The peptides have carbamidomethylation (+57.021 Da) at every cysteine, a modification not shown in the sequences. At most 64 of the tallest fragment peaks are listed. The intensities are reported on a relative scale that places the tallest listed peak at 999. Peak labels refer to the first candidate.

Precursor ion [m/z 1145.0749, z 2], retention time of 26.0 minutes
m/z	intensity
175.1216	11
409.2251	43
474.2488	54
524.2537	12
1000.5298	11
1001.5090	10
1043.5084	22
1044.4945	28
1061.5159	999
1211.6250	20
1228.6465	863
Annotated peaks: y1 at 175.1216, y4 at 474.2488, y9 at 1000.5298, y11-NH3 at 1211.6250, y11 at 1228.6465
Best hit: [Carbamyl]-CVGVFKNGRVEIIANDQGNR (confidence 60%)
Precursor neutral mass: 2288.135 Da

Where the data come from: In terms of species, the sample is from Homo sapiens. Note that fragmentation was by HCD.